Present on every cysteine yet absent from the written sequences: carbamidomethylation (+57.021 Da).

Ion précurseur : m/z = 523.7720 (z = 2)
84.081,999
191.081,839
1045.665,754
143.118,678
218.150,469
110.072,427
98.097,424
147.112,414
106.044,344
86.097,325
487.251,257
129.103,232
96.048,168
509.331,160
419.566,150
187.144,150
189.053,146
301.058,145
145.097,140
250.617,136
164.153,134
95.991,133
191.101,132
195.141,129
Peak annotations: {"147.112": "y1", "218.150": "y2", "487.251": "y5", "129.103": "y1-H2O", "187.144": "a2", "84.081": "K-NH3 immonium", "86.097": "L/I immonium", "110.072": "H immonium"}
Putative IDs:
#1 LTAHHGPDAK | high
Molecular formula: C45H71N15O14
Calculated mass: 1045.5305 Da
Intensity explained: 41%
Protein match: Erythromycin esterase (SRIMR7_02100, A0ABY3YSH7)
Position in protein: 265-274

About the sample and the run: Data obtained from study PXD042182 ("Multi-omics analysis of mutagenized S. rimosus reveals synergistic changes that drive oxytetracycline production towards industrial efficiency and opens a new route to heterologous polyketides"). Biological source: Streptomyces rimosus subsp. rimosus. Experimental condition: material: cells. Proteins were digested with trypsin. Which instrument? Q Exactive HF. Fragment m/z values are singly charged equivalents where a charge could be assigned, and as recorded otherwise.